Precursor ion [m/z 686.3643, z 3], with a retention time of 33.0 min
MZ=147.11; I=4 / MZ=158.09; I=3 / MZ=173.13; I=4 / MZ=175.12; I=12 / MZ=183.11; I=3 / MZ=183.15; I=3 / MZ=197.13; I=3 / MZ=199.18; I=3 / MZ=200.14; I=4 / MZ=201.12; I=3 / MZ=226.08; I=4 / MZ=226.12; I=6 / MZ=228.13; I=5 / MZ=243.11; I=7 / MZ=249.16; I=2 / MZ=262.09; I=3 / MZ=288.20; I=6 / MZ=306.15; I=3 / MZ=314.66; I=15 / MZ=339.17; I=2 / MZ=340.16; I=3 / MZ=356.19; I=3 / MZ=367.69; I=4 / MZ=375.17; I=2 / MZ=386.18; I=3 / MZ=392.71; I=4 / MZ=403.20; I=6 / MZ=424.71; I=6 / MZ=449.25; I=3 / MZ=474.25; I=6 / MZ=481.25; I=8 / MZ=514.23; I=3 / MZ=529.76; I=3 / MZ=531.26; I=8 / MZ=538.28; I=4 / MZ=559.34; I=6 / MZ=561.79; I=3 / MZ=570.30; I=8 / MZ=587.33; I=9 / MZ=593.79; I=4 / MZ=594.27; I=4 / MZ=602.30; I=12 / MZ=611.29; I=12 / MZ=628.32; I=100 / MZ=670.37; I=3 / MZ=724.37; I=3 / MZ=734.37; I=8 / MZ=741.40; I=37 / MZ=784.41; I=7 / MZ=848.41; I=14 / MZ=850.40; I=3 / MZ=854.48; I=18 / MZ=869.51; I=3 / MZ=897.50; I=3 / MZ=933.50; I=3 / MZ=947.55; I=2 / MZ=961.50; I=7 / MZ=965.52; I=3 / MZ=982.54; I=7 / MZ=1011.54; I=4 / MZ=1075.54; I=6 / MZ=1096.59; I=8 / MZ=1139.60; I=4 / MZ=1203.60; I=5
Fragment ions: 158.09 is y1-NH3, 175.12 is y1, 200.14 is int. NL-CO, 226.12 is int. PQ, 228.13 is int. NL, 243.11 is int. NQ, 262.09 is int. M[Oxidation]N, 306.15 is y5-NH3(2+), 314.66 is y5(2+), 340.16 is int. PQN, 356.19 is int. LNQ, 367.69 is b6(2+), 375.17 is int. IM[Oxidation]N, 386.18 is y3-NH3, 403.20 is y3, 424.71 is b7(2+), 474.25 is b4, 481.25 is b8(2+), 514.23 is y4-NH3, 529.76 is b9-NH3(2+), 531.26 is y4, 538.28 is b9(2+), 559.34 is a5, 570.30 is b5-NH3, 587.33 is b5, 593.79 is b10-NH3(2+), 602.30 is b10(2+), 611.29 is y5-NH3, 628.32 is y5, 670.37 is b6-CH4SO, 724.37 is y6-NH3, 734.37 is b6, 741.40 is y6, 784.41 is b7-CH4SO, 848.41 is b7, 854.48 is y7, 897.50 is b8-CH4SO, 933.50 is a8, 961.50 is b8, 965.52 is y8-NH3, 982.54 is y8, 1011.54 is b9-CH4SO, 1075.54 is b9, 1096.59 is y9, 1139.60 is b10-CH4SO, 1203.60 is b10
Candidate peptides:
  GRIM[Oxidation]IM[Oxidation]NLNQIIPQNNR | 99%
Mods: oxidation on M4 and oxidation on M6
Elemental formula: C85H149N29O26S2
Bonds covered: 12 of 16
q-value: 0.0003
Protein's organism: Saccharomyces cerevisiae
Stretches of unproven order: G1-M4

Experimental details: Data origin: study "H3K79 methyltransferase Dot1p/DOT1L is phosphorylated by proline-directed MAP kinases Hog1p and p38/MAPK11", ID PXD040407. Material from Saccharomyces cerevisiae was analysed. Digestion of the proteins employed trypsin. The peptides were measured on Q Exactive HF.